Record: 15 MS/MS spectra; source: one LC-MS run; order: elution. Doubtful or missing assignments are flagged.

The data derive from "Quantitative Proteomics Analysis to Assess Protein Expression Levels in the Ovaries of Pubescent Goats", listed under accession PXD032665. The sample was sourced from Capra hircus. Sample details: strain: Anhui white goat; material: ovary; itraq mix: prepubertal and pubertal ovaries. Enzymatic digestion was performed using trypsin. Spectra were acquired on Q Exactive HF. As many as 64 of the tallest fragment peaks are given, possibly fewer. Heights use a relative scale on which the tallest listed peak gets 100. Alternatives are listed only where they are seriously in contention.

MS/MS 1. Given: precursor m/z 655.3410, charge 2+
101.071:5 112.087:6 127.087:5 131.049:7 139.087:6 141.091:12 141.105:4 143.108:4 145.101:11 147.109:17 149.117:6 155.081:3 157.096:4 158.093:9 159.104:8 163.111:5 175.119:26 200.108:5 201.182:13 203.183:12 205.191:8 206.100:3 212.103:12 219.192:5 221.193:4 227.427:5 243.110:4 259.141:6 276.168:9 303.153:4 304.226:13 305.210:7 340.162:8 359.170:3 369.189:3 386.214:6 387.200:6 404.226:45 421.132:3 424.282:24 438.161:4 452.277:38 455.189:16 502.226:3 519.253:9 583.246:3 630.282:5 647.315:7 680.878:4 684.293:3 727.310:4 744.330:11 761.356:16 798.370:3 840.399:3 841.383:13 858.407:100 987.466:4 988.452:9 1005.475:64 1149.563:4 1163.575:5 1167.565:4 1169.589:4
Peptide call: (itraq8)-FPNQN(deam)QTR (prob. 0.99)
Molecular formula: C49[13C]7H88N17[15N]O18
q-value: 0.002
Order taken from the database: none
Assignments:
* 175.119 = y1 +R
* 276.168 = y2 +T
* 404.226 = y3 +Q
* 519.253 = y4 +N(deam)
* 647.315 = y5 +Q
* 761.356 = y6 +N
* 858.407 = y7 +P
* 452.277 = b1 +(itraq8)-F
* 158.093 = y1-NH3
* 259.141 = y2-NH3
* 386.214 = y3-H2O
* 387.200 = y3-NH3
* 502.226 = y4-NH3
* 630.282 = y5-NH3
* 744.330 = y6-NH3
* 840.399 = y7-H2O
* 841.383 = y7-NH3
* 424.282 = a1
* 212.103 = internal PN
* 243.110 = internal NQ
* 340.162 = internal PNQ
* 455.189 = internal PNQN(deam)
* 583.246 = internal PNQN(deam)Q
* 684.293 = internal PNQN(deam)QT
* 101.071 = imm(Q)
* 112.087 = imm(R-NH3)

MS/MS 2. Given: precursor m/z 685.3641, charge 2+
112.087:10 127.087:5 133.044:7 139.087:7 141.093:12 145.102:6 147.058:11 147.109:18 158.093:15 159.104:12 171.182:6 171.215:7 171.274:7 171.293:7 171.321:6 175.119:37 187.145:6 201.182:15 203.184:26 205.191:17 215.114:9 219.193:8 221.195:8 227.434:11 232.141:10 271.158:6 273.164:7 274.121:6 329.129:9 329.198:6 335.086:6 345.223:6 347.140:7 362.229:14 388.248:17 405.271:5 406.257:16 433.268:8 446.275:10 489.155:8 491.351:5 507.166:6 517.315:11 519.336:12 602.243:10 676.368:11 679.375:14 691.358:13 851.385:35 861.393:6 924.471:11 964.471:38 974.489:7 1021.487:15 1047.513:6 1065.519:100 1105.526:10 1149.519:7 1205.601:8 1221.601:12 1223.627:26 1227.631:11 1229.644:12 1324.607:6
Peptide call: (itraq8)-TLC(cam)C(pam)ATIGR (prob. 0.90)
Molecular formula: C49[13C]7H100N17[15N]O17S2
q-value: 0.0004
Order taken from the database: none
Assignments:
* 175.119 = y1 +R
* 232.141 = y2 +G
* 345.223 = y3 +I
* 446.275 = y4 +T
* 517.315 = y5 +A
* 691.358 = y6 +C(pam)
* 851.385 = y7 +C(cam)
* 964.471 = y8 +L
* 406.257 = b1 +(itraq8)-T
* 519.336 = b2 +L
* 679.375 = b3 +C(cam)
* 924.471 = b5 +C(pam)A
* 158.093 = y1-NH3
* 215.114 = y2-NH3
* 491.351 = a2
* 676.368 = p-H2O 2+
* 329.129 = internal C(pam)AT-H2O
* 347.140 = internal C(pam)AT
* 507.166 = internal C(cam)C(pam)AT
* 112.087 = imm(R-NH3)
* 133.044 = imm(C(cam))

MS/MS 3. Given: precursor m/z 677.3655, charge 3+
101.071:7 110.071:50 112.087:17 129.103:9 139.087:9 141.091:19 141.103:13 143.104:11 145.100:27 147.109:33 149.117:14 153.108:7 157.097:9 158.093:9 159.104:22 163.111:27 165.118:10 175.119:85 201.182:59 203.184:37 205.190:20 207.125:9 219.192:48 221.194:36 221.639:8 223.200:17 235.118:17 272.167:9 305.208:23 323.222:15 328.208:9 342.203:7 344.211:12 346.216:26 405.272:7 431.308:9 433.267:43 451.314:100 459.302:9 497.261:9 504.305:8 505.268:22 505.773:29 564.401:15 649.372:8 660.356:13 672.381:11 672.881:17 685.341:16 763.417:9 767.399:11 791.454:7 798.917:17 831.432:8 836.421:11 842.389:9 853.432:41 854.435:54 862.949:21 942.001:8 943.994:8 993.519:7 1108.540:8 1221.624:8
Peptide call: (itraq8)-QASSLIDRPAPHFER selected as M+2 (prob. 0.99)
Molecular formula: C82[13C]7H142N27[15N]O26
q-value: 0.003
Order taken from the database: S3-L5, I6-D7, P9-A10, P11-E14
Assignments:
* 175.119 = y1 +R
* 685.341 = y5
* 853.432 = y7 +PA
* 505.268 = y8 2+ +R
* 433.267 = b1 +(itraq8)-Q
* 504.305 = b2 +A
* 791.454 = b5 +SSL
* 672.381 = b10 2+
* 158.093 = y1-NH3
* 660.356 = b4-H2O
* 405.272 = a1
* 342.203 = internal LID
* 101.071 = imm(Q)
* 110.071 = imm(H)
* 112.087 = imm(R-NH3)
* 505.773 = y8 2+ isotope
* 672.881 = b10 2+ isotope
* 854.435 = y7 isotope

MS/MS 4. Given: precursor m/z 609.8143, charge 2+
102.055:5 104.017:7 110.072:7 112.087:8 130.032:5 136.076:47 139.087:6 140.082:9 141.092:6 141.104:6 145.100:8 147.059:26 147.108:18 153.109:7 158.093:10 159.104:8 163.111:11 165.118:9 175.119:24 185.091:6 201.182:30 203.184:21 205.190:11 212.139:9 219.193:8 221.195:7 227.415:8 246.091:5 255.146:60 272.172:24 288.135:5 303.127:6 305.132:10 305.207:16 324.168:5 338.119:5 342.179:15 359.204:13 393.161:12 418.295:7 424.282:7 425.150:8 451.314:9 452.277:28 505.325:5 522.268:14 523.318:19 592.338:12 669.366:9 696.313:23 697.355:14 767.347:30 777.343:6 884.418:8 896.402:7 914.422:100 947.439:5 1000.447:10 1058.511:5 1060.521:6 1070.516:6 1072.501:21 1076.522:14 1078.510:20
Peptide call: (itraq8)-FAC(pam)YSPR (prob. 0.90)
Molecular formula: C48[13C]7H83N14[15N]O14S
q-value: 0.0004
From protein: Uncharacterized protein (LOC102189753, A0A452FKE5)
Residues: 1596-1602
Order taken from the database: none
Assignments:
* 175.119 = y1 +R
* 272.172 = y2 +P
* 359.204 = y3 +S
* 522.268 = y4 +Y
* 696.313 = y5 +C(pam)
* 767.347 = y6 +A
* 452.277 = b1 +(itraq8)-F
* 523.318 = b2 +A
* 697.355 = b3 +C(pam)
* 158.093 = y1-NH3
* 255.146 = y2-NH3
* 342.179 = y3-NH3
* 424.282 = a1
* 669.366 = a3
* 425.150 = internal C(pam)YS
* 112.087 = imm(R-NH3)
* 136.076 = imm(Y)

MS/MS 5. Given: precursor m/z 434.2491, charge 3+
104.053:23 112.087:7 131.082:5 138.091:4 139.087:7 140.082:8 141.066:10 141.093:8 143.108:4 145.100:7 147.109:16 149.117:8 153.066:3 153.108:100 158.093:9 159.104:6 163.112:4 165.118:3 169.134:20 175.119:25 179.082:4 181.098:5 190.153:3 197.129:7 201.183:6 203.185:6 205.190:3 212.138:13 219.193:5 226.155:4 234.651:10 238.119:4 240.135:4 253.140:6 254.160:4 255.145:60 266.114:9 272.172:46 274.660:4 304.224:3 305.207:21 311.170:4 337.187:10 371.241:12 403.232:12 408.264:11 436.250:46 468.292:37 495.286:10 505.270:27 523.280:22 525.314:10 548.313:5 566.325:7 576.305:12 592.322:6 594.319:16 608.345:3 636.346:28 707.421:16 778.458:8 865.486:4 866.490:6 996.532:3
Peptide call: (itraq8)-MSAVT(-h2o)GPVPR (prob. 0.90)
Molecular formula: C50[13C]7H97N16[15N]O15S
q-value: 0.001
Order taken from the database: none
Assignments:
* 175.119 = y1 +R
* 272.172 = y2 +P
* 371.241 = y3 +V
* 468.292 = y4 +P
* 234.651 = y4 2+
* 525.314 = y5 +G
* 608.345 = y6 +T(-h2o)
* 707.421 = y7 +V
* 778.458 = y8 +A
* 865.486 = y9 +S
* 436.250 = b1 +(itraq8)-M
* 523.280 = b2 +S
* 594.319 = b3 +A
* 158.093 = y1-NH3
* 254.160 = y2-H2O
* 255.145 = y2-NH3
* 505.270 = b2-H2O
* 576.305 = b3-H2O
* 408.264 = a1
* 495.286 = a2
* 566.325 = a3
* 141.066 = internal T(-h2o)G
* 169.134 = internal PV-CO
* 197.129 = internal PV
* 238.119 = internal T(-h2o)GP
* 240.135 = internal VT(-h2o)G
* 311.170 = internal AVT(-h2o)G
* 337.187 = internal VT(-h2o)GP
* 104.053 = imm(M)
* 112.087 = imm(R-NH3)

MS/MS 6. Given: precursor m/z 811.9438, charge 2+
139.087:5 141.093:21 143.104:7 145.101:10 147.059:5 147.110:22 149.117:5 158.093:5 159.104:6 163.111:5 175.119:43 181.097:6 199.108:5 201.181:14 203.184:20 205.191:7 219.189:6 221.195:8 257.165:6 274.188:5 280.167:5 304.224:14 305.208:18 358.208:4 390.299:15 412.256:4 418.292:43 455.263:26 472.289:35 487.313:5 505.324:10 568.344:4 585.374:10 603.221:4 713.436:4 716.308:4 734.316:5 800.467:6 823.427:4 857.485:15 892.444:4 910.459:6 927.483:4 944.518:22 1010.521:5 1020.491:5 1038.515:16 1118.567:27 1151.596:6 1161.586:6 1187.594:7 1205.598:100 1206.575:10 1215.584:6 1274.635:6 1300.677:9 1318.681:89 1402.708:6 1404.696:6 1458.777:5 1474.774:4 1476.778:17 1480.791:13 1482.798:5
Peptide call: (itraq8)-ISC(pam)SGSQLPTVR (prob. 0.90)
Molecular formula: C61[13C]7H119N20[15N]O22S
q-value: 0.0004
Order taken from the database: P9-T10
Assignments:
* 175.119 = y1 +R
* 274.188 = y2 +V
* 472.289 = y4 +PT
* 585.374 = y5 +L
* 713.436 = y6 +Q
* 800.467 = y7 +S
* 857.485 = y8 +G
* 944.518 = y9 +S
* 1118.567 = y10 +C(pam)
* 1205.598 = y11 +S
* 418.292 = b1 +(itraq8)-I
* 505.324 = b2 +S
* 823.427 = b5 +C(pam)SG
* 910.459 = b6 +S
* 1038.515 = b7 +Q
* 1151.596 = b8 +L
* 158.093 = y1-NH3
* 257.165 = y2-NH3
* 358.208 = y3-NH3
* 455.263 = y4-NH3
* 568.344 = y5-NH3
* 927.483 = y9-NH3
* 1187.594 = y11-H2O
* 487.313 = b2-H2O
* 892.444 = b6-H2O
* 390.299 = a1
* 1010.521 = a7
* 181.097 = internal PT-H2O
* 199.108 = internal PT

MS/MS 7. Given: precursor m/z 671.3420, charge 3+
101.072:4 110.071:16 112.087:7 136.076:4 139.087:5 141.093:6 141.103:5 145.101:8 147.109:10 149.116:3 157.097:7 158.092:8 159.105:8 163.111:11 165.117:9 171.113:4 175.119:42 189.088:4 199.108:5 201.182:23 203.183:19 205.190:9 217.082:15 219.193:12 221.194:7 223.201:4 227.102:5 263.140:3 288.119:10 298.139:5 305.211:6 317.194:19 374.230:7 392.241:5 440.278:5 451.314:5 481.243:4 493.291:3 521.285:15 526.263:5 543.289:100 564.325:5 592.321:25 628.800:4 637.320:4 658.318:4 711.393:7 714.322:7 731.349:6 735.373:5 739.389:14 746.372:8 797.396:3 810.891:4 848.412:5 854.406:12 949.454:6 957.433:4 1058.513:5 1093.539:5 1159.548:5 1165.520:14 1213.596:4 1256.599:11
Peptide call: (itraq8)-SEAFPTNFRDPEAAR (prob. 0.99)
Molecular formula: C81[13C]7H134N25[15N]O28
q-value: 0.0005
From protein: Serpin domain-containing protein (LOC102174166, A0A452EWZ3)
Residues: 225-239
Order taken from the database: P5-N7, F8-R9, P11-E12
Assignments:
* 175.119 = y1 +R
* 317.194 = y3 +AA
* 543.289 = y5 +PE
* 658.318 = y6 +D
* 481.243 = y8 2+ +FR
* 637.320 = y11 2+ +PTN
* 746.372 = y13 2+ +AF
* 810.891 = y14 2+ +E
* 392.241 = b1 +(itraq8)-S
* 521.285 = b2 +E
* 592.321 = b3 +A
* 739.389 = b4 +F
* 735.373 = b10 2+
* 848.412 = b12 2+ +PE
* 158.092 = y1-NH3
* 526.263 = y5-NH3
* 263.140 = y5-H2O 2+
* 797.396 = y7-NH3
* 1058.513 = y9-NH3
* 1159.548 = y10-NH3
* 1256.599 = y11-NH3
* 628.800 = y11-NH3 2+
* 493.291 = a2
* 564.325 = a3
* 711.393 = a4
* 171.113 = internal PT-CO
* 199.108 = internal PT
* 227.102 = internal PE
* 298.139 = internal PEA
* 731.349 = internal PTNFRD
* 112.087 = imm(R-NH3)
* 305.211 = intact tag

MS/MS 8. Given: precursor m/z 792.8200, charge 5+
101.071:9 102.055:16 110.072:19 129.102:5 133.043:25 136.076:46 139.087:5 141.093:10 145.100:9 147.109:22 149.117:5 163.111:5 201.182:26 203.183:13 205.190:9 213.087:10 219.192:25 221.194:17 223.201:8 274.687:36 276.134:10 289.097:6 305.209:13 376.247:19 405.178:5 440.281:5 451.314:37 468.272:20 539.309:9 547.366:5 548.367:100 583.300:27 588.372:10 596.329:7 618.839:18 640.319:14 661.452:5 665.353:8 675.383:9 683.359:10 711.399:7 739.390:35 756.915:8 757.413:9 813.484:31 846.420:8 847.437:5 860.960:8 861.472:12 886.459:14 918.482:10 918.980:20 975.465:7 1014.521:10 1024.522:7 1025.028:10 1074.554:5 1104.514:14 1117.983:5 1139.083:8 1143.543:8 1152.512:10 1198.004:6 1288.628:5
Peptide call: (itraq8)-AYGSYEELAK(itraq8)DPDVEVAYIGTQHPQHK(itraq8) selected as M+2 (prob. 0.99)
Molecular formula: C157[13C]21H273N44[15N]3O54
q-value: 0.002
Order taken from the database: L8-A9, P12-D13, V14-A17, G20-H23, P24-Q25
Assignments:
* 451.314 = y1 +K(itraq8)
* 588.372 = y2 +H
* 813.484 = y4 +PQ
* 618.839 = y8 2+
* 675.383 = y9 2+ +I
* 756.915 = y10 2+ +Y
* 376.247 = b1 +(itraq8)-A
* 539.309 = b2 +Y
* 596.329 = b3 +G
* 683.359 = b4 +S
* 846.420 = b5 +Y
* 975.465 = b6 +E
* 1104.514 = b7 +E
* 1288.628 = b9 +LA
* 860.960 = b10 2+ +K(itraq8)
* 918.482 = b11 2+ +D
* 1024.522 = b13 2+ +PD
* 665.353 = b4-H2O
* 101.071 = imm(Q)
* 102.055 = imm(E)
* 110.072 = imm(H)
* 136.076 = imm(Y)
* 305.209 = intact tag
* 757.413 = y10 2+ isotope
* 918.980 = b11 2+ isotope
* 1025.028 = b13 2+ isotope

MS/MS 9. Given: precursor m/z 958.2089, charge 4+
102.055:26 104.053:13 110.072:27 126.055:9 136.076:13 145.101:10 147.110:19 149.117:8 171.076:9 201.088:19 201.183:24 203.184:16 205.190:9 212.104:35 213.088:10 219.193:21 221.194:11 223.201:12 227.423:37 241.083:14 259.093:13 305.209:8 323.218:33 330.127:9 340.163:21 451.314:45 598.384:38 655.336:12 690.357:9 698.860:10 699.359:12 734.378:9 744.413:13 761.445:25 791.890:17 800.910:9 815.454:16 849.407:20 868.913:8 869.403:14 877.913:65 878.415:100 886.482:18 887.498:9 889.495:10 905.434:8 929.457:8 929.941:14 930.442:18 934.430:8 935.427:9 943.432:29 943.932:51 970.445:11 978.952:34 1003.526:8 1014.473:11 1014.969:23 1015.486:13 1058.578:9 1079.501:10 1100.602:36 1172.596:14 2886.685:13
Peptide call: (itraq8)-Q(-nh3)LSQAAATNHSADDGMAAEEESLDPNQYFK(itraq8) (prob. 0.35); (itraq8)-QLSQ(-nh3)AAATNHSADDGMAAEEESLDPNQYFK(itraq8) (prob. 0.35); another sequence or form (prob. 0.30)
The doubt is over which residue is modified.
Assignments (top candidate):
* 451.314 = y1 +K(itraq8)
* 598.384 = y2 +F
* 761.445 = y3 +Y
* 889.495 = y4 +Q
* 1100.602 = y6 +PN
* 744.413 = b4
* 815.454 = b5 +A
* 886.482 = b6 +A
* 1058.578 = b8 +AT
* 655.336 = b10 2+ +NH
* 698.860 = b11 2+ +S
* 734.378 = b12 2+ +A
* 791.890 = b13 2+ +D
* 849.407 = b14 2+ +D
* 877.913 = b15 2+ +G
* 943.432 = b16 2+ +M
* 978.952 = b17 2+ +A
* 1014.473 = b18 2+ +A
* 699.359 = y9-H2O 2+
* 690.357 = b11-NH3 2+
* 868.913 = b15-H2O 2+
* 869.403 = b15-NH3 2+
* 934.430 = b16-H2O 2+
* 970.445 = b17-NH3 2+
* 201.088 = internal AE
* 212.104 = internal PN
* 213.088 = internal DP
* 241.083 = internal EE-H2O
* 259.093 = internal EE
* 330.127 = internal AEE
* 102.055 = imm(E)
* 104.053 = imm(M)
* 110.072 = imm(H)
* 136.076 = imm(Y)
* 878.415 = b15 2+ isotope
* 943.932 = b16 2+ isotope
* 1014.969 = b18 2+ isotope

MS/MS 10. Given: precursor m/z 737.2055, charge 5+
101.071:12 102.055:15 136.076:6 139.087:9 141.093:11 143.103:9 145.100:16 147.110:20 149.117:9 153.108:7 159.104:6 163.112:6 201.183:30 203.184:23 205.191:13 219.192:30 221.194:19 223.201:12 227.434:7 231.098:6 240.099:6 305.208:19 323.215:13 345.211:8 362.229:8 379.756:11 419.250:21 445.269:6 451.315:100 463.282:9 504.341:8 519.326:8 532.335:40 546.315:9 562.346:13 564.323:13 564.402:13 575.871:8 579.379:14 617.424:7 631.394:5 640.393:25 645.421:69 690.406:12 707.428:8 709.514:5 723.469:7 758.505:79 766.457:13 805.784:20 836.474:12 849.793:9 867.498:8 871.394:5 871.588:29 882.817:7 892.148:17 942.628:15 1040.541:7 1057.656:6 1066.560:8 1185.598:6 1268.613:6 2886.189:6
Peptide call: (itraq8)-GTTPVSK(itraq8)PLEDIEARPDMQLESDLK(itraq8) (prob. 0.90)
Molecular formula: C139[13C]21H269N40[15N]3O52S
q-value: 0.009
Order taken from the database: P4-K7, P8-D11, I12-D17, M18-Q19, L20-E21, S22-D23
Assignments:
* 451.315 = y1 +K(itraq8)
* 564.402 = y2 +L
* 766.457 = y4 +SD
* 362.229 = b1 +(itraq8)-G
* 463.282 = b2 +T
* 564.323 = b3 +T
* 640.393 = b7 2+
* 867.498 = b11 2+
* 805.784 = b17 3+
* 892.148 = b19 3+ +MQ
* 445.269 = b2-H2O
* 546.315 = b3-H2O
* 631.394 = b7-H2O 2+
* 101.071 = imm(Q)
* 102.055 = imm(E)

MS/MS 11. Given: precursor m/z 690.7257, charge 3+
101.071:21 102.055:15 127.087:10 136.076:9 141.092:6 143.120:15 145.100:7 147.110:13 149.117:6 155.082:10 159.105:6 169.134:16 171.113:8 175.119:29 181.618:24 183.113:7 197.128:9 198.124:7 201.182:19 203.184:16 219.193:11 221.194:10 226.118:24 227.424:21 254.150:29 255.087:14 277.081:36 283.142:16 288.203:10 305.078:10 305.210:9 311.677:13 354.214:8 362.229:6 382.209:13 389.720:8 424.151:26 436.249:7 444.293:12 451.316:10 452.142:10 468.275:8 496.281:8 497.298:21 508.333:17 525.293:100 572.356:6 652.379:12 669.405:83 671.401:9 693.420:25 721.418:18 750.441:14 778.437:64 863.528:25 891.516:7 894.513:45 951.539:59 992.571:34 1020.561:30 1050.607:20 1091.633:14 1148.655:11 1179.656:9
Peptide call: none found

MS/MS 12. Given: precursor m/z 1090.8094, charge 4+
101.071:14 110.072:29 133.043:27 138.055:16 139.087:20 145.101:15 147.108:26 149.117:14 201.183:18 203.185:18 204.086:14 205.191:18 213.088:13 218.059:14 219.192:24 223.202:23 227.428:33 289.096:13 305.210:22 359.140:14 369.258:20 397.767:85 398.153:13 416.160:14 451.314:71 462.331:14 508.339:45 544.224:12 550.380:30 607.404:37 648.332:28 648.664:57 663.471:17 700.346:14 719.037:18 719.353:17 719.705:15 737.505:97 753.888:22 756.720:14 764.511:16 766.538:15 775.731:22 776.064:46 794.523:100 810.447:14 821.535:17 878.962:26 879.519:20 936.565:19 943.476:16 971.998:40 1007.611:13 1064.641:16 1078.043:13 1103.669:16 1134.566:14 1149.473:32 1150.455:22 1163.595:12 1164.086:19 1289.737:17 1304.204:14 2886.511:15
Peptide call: (itraq8)-K(itraq8)PPD(cam)ADGC(cam)LHADPDLGVLC(cam)PTGC(cam)QLQDTLVK(itraq8) (prob. 0.65); (itraq8)-K(itraq8)PPDAD(cam)GC(cam)LHADPDLGVLC(cam)PTGC(cam)QLQDTLVK(itraq8) (prob. 0.10); another sequence or form (prob. 0.25)
The doubt is over which residue is modified.
Assignments (top candidate):
* 451.314 = y1 +K(itraq8)
* 550.380 = y2 +V
* 663.471 = y3 +L
* 764.511 = y4 +T
* 1007.611 = y6 +QD
* 737.505 = b1 +(itraq8)-K(itraq8)
* 369.258 = b1 2+
* 1103.669 = b4 +PPD(cam)
* 1289.737 = b6 +AD
* 753.888 = b8 2+ +GC(cam)
* 810.447 = b9 2+ +L
* 878.962 = b10 2+ +H
* 971.998 = b12 2+ +AD
* 648.332 = b12 3+
* 1078.043 = b14 2+ +PD
* 719.037 = b14 3+
* 1134.566 = b15 2+ +L
* 756.720 = b15 3+
* 775.731 = b16 3+ +G
* 416.160 = internal C(cam)PTG
* 101.071 = imm(Q)
* 110.072 = imm(H)
* 133.043 = imm(C(cam))
* 305.210 = intact tag
* 648.664 = b12 3+ isotope
* 776.064 = b16 3+ isotope

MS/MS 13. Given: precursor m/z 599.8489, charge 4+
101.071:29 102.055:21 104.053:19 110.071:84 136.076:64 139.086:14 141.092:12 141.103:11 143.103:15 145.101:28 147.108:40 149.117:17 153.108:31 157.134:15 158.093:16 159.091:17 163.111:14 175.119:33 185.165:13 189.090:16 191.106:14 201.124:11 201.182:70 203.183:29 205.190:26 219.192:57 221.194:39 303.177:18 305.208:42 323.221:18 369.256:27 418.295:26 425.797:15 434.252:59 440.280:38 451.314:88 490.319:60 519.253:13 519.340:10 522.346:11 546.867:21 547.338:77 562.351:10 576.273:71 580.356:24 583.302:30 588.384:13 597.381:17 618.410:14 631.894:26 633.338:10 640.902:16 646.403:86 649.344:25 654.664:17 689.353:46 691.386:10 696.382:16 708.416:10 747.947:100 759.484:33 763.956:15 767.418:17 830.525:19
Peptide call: (itraq8)-K(itraq8)IEITSVDLVLGSEAGR selected as M+1 (prob. 0.90)
Molecular formula: C91[13C]14H183N27[15N]2O33
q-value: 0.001
Order taken from the database: V7-D8, L9-V10, S13-E14, A15-G16
Assignments:
* 175.119 = y1 +R
* 303.177 = y3 +AG
* 519.253 = y5 +SE
* 576.273 = y6 +G
* 689.353 = y7 +L
* 369.256 = b1 2+ +(itraq8)-K(itraq8)
* 425.797 = b2 2+ +I
* 490.319 = b3 2+ +E
* 546.867 = b4 2+ +I
* 597.381 = b5 2+ +T
* 640.902 = b6 2+ +S
* 747.947 = b8 2+ +VD
* 158.093 = y1-NH3
* 588.384 = b5-H2O 2+
* 631.894 = b6-H2O 2+
* 102.055 = imm(E)
* 305.208 = intact tag

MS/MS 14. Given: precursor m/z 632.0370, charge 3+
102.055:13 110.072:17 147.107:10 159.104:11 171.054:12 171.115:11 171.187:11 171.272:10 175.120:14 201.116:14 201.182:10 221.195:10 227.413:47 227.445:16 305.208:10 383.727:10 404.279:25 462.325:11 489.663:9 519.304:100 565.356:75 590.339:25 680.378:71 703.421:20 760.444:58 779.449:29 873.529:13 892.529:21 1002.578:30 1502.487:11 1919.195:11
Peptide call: no peptide assigned

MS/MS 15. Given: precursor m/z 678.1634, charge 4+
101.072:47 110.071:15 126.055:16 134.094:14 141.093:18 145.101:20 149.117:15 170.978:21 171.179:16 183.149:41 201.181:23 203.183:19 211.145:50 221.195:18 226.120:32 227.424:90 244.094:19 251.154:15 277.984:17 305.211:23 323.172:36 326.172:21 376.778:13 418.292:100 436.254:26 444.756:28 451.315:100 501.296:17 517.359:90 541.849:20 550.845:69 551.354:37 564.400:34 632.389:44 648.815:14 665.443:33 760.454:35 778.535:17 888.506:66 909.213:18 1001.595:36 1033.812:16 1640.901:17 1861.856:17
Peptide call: (itraq8)-LVN(deam)QQLLADPLVPPQLTIK(itraq8) (prob. 0.99)
Molecular formula: C111[13C]14H213N29[15N]2O34
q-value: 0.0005
Order taken from the database: L7-V12, P13-Q15
Assignments:
* 451.315 = y1 +K(itraq8)
* 564.400 = y2 +I
* 665.443 = y3 +T
* 778.535 = y4 +L
* 550.845 = y7 2+ +PPQ
* 418.292 = b1 +(itraq8)-L
* 517.359 = b2 +V
* 632.389 = b3 +N(deam)
* 760.454 = b4 +Q
* 888.506 = b5 +Q
* 1001.595 = b6 +L
* 541.849 = y7-H2O 2+
* 226.120 = internal PQ
* 244.094 = internal N(deam)Q
* 323.172 = internal PPQ
* 436.254 = internal PPQL
* 101.072 = imm(Q)
* 305.211 = intact tag